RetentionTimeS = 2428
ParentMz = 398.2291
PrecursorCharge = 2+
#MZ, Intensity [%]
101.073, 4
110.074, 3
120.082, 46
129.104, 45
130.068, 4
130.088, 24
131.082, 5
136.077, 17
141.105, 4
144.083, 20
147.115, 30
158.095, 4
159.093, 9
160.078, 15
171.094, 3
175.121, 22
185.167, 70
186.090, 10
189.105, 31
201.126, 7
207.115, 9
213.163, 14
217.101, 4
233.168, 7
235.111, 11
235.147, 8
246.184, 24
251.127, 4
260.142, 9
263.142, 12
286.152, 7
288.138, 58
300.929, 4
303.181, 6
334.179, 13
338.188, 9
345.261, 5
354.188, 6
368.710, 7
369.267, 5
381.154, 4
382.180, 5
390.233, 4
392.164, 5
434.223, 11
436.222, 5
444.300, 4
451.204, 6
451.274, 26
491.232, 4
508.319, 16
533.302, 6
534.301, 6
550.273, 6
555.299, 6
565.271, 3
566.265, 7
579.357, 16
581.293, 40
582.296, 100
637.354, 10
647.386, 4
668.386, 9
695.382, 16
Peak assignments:
147.115,y1+
246.184,y2+
508.319,y4+
579.357,y5+
217.101,b2+
288.138,b3+
451.204,b4+
550.273,b5+
129.104,y1-H2O+
130.088,y1-NH3+
189.105,a2+
260.142,a3+
334.179,internal AYV
382.180,internal FAY
120.082,Imm-F
136.077,Imm-Y
Best hit: S(-18.01)FAYVVK
Chance of being right: 0.85
Could also be: n/a
Modifications: dehydration on S1; Error: +13.8 ppm; Matched intensity: 38%; Cleavages seen: 5 of 6; Measured neutral mass: 794.444 Da; Order not fixed by the main ion series: S1-F2

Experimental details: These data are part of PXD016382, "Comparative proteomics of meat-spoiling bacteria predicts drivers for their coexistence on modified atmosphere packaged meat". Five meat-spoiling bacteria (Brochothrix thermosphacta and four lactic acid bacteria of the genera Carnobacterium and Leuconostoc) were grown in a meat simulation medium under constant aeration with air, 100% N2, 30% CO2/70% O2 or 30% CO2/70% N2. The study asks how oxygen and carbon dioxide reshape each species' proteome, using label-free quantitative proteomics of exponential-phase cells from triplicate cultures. Conditions of this sample: material: bacterial cells; medium: meat simulation medium; time: exponential growth phase. Proteins were cut into peptides with trypsin. Tandem mass spectra were obtained on Q Exactive HF-X by means of HCD fragmentation.